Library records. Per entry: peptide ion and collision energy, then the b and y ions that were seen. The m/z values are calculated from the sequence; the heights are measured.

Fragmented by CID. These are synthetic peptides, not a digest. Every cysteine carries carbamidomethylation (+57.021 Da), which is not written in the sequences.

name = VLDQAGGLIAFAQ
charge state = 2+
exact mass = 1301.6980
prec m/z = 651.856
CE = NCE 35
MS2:
218.11   26 = y2
328.19   4 = b3
365.18   33 = y3
436.22   75 = y4
456.25   10 = b4
527.28   20 = b5
549.30   61 = y5
584.30   11 = b6
641.33   10 = b7
662.39   8 = y6
719.41   14 = y7
754.41   55 = b8
776.43   26 = y8
847.47   16 = y9
867.49   100 = b9
938.53   58 = b10
975.53   5 = y10
1085.60   60 = b11
1090.55   1 = y11
1156.64   59 = b12

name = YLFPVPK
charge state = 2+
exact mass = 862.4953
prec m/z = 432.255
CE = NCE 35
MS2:
244.17   12 = y2
277.15   39 = b2
294.18   4 = y5++
424.22   18 = b3
440.29   14 = y4
587.36   100 = y5
620.34   6 = b5
700.44   4 = y6
717.40   6 = b6

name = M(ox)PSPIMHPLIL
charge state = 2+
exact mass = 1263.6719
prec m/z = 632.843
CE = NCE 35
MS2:
245.19   15 = y2
332.13   6 = b3
405.69   2 = b7++
454.21   2 = b8++
455.32   14 = y4
467.28   1 = y8++
510.75   55 = b9++
542.26   2 = b5
559.33   8 = y10++
567.30   100 = b10++
592.38   8 = y5
673.30   3 = b6
723.42   4 = y6
810.36   18 = b7
836.51   1 = y7
933.56   21 = y8
1020.59   11 = y9
1117.64   1 = y10
1133.58   1 = b10

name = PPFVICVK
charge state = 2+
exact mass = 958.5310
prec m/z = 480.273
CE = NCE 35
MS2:
147.11   2 = y1
195.11   2 = b2
246.18   2 = y2
342.18   3 = b3
383.22   2 = y6++
406.21   5 = y3
431.75   100 = y7++
441.25   5 = b4
519.30   15 = y4
554.33   6 = b5
618.36   23 = y5
714.36   7 = b6
765.43   23 = y6
813.43   10 = b7
862.49   33 = y7

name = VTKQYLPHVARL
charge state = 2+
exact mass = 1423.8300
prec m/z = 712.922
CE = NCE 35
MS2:
288.20   4 = y2
329.22   4 = b3
359.24   7 = y3
367.22   1 = b6++
403.26   2 = y7++
457.28   21 = b4
458.31   10 = y4
484.27   4 = b8++
484.79   20 = y8++
533.81   11 = b9++
548.82   10 = y9++
569.32   3 = b10++
595.37   6 = y5
612.86   51 = y10++
620.34   13 = b5
647.37   53 = b11++
663.39   23 = y11++
692.42   100 = y6
733.42   29 = b6
805.50   20 = y7
830.48   3 = b7
967.54   5 = b8
968.57   39 = y8
1066.60   11 = b9
1096.63   22 = y9
1137.64   3 = b10

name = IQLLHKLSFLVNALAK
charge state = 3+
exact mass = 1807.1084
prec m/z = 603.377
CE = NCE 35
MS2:
218.15   1 = y2
242.15   11 = b2
331.23   2 = y3
355.23   7 = b3
364.74   2 = y7++
367.24   2 = b6++
402.27   3 = y4
423.78   6 = b7++
438.27   4 = y8++
467.30   8 = b8++
468.32   11 = b4
516.31   15 = y5
538.33   5 = y10++
540.83   11 = b9++
597.37   7 = b10++
615.38   21 = y6
646.91   5 = b11++
670.91   27 = y12++
703.93   4 = b12++
727.45   31 = y13++
728.47   16 = y7
733.47   4 = b6
739.45   4 = b13++
783.99   100 = y14++
795.99   3 = b14++
831.51   8 = b15++
846.56   4 = b7
848.02   11 = y15++
875.53   9 = y8
933.59   2 = b8
962.57   13 = y9
1075.65   4 = y10
1203.75   1 = y11